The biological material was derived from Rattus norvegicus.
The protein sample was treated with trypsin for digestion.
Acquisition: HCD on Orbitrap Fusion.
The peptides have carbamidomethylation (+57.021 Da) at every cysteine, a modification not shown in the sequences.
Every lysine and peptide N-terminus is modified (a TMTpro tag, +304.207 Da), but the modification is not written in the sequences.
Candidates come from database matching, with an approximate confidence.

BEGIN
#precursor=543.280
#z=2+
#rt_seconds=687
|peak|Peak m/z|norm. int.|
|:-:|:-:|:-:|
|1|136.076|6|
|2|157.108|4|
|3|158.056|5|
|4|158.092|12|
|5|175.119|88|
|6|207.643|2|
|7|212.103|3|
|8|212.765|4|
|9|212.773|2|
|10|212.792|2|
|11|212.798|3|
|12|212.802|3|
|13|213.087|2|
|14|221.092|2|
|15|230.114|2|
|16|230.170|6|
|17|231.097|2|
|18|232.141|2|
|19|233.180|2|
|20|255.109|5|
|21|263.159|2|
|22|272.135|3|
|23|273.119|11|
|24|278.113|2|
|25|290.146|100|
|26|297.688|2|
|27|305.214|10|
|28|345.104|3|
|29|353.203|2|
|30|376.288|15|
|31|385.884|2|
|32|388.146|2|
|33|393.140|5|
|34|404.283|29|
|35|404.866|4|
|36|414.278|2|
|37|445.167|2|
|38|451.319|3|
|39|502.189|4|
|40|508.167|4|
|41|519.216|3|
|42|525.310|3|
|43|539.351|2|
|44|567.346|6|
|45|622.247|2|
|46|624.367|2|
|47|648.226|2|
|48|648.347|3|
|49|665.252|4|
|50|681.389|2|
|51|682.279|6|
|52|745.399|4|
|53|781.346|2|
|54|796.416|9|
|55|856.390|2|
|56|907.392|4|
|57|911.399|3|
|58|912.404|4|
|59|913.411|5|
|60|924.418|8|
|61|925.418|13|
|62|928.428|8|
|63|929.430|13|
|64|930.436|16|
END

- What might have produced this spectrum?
  VYGGDDR - very high, 99%

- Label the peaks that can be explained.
  m/z 136.076: imm(Y)
m/z 157.108: y1-H2O
m/z 158.092: y1-NH3
m/z 175.119: y1
m/z 221.092: int YG
m/z 272.135: y2-H2O
m/z 273.119: y2-NH3
m/z 278.113: int YGG
m/z 290.146: y2
m/z 305.214: cleaved tag
m/z 345.104: int GGDD
m/z 376.288: a1
m/z 388.146: y3-NH3
m/z 393.140: int YGGD
m/z 404.283: b1
m/z 445.167: y4-NH3
m/z 502.189: y5-NH3
m/z 519.216: y5
m/z 539.351: a2
m/z 567.346: b2
m/z 624.367: b3
m/z 665.252: y6-NH3
m/z 681.389: b4
m/z 682.279: y6
m/z 796.416: b5

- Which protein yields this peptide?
  Hydroxyacylglutathione hydrolase, mitochondrial (Hagh, O35952), residues 124 to 130.